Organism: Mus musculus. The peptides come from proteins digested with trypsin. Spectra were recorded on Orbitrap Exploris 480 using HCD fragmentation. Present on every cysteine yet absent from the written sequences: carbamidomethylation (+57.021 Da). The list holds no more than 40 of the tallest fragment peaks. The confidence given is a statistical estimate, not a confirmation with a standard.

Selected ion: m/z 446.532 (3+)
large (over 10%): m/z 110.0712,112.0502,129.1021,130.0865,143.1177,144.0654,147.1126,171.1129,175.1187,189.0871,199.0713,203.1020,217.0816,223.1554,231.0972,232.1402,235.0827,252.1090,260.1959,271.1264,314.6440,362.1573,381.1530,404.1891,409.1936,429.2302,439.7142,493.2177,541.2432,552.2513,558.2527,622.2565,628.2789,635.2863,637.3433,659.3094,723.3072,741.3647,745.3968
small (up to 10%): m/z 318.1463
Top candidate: DTENHISHGDGR
Match confidence: very strong
Mods: none; Calculated monoisotopic mass: 1336.5756 Da; Intensity explained: 39%; Cleavages seen: 8 of 11; Protein match: MAP/microtubule affinity-regulating kinase 3 (Mark3, Q03141); Position in protein: 14-25
Labelled peaks: [(110.0712, "imm(H)"), (175.1187, "y1"), (189.0871, "a2"), (199.0713, "b2-H2O"), (217.0816, "b2"), (232.1402, "y2"), (271.1264, "y5²⁺"), (314.6440, "y6²⁺"), (381.1530, "int. ENH"), (404.1891, "y4"), (439.7142, "y8²⁺"), (541.2432, "y5"), (552.2513, "y10-H2O²⁺"), (628.2789, "y6"), (741.3647, "y7")]